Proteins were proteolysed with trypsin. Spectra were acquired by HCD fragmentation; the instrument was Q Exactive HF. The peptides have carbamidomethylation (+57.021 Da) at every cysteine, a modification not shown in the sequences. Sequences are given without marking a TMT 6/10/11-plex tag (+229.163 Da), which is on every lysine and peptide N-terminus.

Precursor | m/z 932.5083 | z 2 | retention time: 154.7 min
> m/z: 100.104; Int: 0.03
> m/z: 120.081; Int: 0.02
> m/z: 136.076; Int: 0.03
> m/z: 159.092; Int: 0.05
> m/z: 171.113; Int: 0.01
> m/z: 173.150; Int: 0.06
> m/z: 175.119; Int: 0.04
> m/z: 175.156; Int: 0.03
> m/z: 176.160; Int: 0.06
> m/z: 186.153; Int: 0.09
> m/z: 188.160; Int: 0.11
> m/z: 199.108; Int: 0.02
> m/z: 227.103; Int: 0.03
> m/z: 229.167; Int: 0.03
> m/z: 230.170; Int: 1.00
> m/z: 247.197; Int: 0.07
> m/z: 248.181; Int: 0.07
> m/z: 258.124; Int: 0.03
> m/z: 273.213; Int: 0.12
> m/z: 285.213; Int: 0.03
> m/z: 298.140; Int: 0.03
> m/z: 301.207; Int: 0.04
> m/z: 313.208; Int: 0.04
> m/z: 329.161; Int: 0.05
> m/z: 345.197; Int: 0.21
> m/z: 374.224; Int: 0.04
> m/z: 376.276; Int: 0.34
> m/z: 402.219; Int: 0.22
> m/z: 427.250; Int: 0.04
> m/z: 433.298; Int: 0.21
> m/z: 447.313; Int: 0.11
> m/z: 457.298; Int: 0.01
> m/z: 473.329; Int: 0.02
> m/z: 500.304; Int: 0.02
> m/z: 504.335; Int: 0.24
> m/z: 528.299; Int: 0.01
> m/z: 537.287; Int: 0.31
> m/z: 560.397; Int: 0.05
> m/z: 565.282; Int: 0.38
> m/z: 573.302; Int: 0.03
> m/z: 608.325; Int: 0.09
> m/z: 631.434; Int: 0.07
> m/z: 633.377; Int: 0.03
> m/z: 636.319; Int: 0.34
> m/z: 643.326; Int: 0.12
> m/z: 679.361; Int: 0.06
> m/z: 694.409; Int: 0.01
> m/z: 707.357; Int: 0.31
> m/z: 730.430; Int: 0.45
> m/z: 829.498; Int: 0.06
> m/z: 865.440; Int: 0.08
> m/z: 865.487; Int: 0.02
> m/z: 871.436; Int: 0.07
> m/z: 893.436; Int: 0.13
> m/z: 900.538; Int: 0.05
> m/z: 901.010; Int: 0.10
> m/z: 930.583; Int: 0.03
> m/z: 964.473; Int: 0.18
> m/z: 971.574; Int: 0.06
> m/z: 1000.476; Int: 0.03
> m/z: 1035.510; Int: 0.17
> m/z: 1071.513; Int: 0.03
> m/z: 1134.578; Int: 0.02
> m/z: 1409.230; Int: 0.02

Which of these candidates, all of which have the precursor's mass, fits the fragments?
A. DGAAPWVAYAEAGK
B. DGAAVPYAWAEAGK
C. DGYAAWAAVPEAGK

The answer is DGYAAWAAVPEAGK, option C.

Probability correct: 0.99
Ion assignments: 230.170 is whole tag, 730.430 is y5, 565.282 is b3, 376.276 is y1, 636.319 is b4, 707.357 is b5, 537.287 is a3, 504.335 is y3, 402.219 is b2, 345.197 is b1, 433.298 is y2, 964.473 is b7, 1035.510 is b8, 893.436 is b6, 608.325 is a4, 865.440 is a6, 679.361 is a5, 829.498 is y6, 971.574 is y8, 159.092 is imm(W), 900.538 is y7, 329.161 is int AAW, 374.224 is a2, 258.124 is int AW, 136.076 is imm(Y), 298.140 is int PEA, 633.377 is y4, 227.103 is int PE, 199.108 is int PE-CO, 1134.578 is b9, 171.113 is int AV